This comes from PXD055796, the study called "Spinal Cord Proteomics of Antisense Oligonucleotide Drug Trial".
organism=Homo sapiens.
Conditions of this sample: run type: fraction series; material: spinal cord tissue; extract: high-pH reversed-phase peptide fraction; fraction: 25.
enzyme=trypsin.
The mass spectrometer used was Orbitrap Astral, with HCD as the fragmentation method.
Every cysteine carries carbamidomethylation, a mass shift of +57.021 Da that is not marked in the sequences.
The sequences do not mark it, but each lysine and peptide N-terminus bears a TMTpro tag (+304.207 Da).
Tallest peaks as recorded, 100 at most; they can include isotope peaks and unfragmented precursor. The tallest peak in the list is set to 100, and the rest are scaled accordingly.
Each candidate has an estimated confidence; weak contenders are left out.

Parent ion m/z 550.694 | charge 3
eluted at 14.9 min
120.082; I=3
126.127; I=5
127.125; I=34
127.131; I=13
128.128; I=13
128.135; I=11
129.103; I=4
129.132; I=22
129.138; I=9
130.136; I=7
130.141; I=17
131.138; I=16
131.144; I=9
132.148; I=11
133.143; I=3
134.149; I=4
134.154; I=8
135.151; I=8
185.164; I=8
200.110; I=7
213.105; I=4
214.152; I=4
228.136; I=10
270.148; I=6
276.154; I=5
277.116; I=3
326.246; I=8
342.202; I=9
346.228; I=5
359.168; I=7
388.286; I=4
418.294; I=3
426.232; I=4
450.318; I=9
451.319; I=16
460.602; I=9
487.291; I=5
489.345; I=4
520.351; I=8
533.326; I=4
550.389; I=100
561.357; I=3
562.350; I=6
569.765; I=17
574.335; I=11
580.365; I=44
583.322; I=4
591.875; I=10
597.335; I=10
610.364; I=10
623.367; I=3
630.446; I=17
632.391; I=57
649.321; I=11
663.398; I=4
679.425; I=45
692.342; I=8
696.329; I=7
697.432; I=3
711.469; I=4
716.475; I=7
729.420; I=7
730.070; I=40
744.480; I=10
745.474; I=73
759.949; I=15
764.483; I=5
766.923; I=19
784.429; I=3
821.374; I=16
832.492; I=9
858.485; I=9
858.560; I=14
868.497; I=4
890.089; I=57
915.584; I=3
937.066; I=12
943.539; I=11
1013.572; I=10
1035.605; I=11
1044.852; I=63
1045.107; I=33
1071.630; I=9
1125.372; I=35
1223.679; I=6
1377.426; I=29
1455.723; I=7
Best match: LDVLLLVEK (confidence 99%)
Molecular formula: C65[13C]14H138N12[15N]4O20
Monoisotopic mass: 1649.0624 Da
Backbone bonds with an ion: 8 of 8
Source protein: Arf-GAP with Rho-GAP domain, ANK repeat and PH domain-containing protein 2 (ARAP2, Q8WZ64)
Residues: 1078-1086
Peak annotations: 451.319 (y1), 580.365 (y2), 679.425 (y3), 418.294 (b1), 533.326 (b2), 632.391 (b3), 745.474 (b4), 858.560 (b5), 562.350 (y2-H2O), 326.246 (internal VLL), 342.202 (internal LVE), 126.127 (reporter ion), 127.125 (reporter ion), 127.131 (reporter ion), 128.128 (reporter ion), 128.135 (reporter ion), 129.132 (reporter ion), 129.138 (reporter ion), 130.136 (reporter ion), 130.141 (reporter ion), 131.138 (reporter ion), 131.144 (reporter ion), 132.148 (reporter ion), 133.143 (reporter ion), 134.149 (reporter ion), 134.154 (reporter ion), 135.151 (reporter ion)